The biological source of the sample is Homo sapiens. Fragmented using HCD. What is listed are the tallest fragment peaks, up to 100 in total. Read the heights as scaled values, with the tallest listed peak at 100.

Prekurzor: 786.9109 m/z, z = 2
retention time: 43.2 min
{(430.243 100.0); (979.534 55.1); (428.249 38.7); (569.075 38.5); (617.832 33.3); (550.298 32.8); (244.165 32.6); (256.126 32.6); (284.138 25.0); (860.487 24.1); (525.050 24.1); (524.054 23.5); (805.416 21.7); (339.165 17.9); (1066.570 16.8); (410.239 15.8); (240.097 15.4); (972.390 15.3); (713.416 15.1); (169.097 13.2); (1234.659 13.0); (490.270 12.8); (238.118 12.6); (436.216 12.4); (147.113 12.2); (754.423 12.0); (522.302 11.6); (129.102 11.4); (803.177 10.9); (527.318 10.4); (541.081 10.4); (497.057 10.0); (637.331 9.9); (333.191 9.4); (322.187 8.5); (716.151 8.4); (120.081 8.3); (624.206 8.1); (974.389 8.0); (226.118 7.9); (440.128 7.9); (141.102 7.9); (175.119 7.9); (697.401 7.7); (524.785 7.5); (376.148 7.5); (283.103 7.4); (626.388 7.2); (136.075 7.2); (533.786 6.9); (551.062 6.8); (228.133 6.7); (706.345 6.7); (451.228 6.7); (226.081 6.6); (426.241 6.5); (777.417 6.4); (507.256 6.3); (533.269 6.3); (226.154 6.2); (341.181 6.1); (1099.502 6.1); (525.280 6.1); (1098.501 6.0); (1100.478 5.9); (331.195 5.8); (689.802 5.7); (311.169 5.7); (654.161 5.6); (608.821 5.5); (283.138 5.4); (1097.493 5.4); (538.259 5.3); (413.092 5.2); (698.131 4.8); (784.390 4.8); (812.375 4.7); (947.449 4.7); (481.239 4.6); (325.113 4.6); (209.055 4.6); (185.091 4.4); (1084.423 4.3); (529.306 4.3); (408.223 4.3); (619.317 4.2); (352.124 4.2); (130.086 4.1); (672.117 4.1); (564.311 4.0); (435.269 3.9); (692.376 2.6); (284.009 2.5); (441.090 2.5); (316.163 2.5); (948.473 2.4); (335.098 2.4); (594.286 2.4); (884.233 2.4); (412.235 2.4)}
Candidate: [Gln->pyro-Glu]-QQVPASPQGPAVPWK, 99%
Mods: cyclisation to pyroglutamate on the N-terminus
Intensity explained: 43%
Protein match: Zinc finger protein 397 (ZNF397, Q8NF99)
Protein positions: 137-151
Observed mass: 1571.807 Da
Peak labels:
  129.102 y1-H2O
  130.086 y1-NH3
  147.113 y1
  226.118 internal GPA
  238.118 internal PAS-H2O
  240.097 b2
  256.126 internal PAS
  283.138 internal PQG
  311.169 a3
  316.163 y2-NH3
  333.191 y2
  339.165 b3
  408.223 a4
  412.235 y3-H2O
  430.243 y3
  436.216 b4
  451.228 internal PQGPA
  481.239 internal PASPQ
  490.270 y9(2+)
  507.256 b5
  524.785 y10-H2O(2+)
  533.786 y10(2+)
  538.259 internal PASPQG
  550.298 internal PQGPAV
  594.286 b6
  608.821 y12-H2O(2+)
  617.832 y12(2+)
  697.401 y6
  754.423 y7
  979.534 y9
  1066.570 y10
  1234.659 y12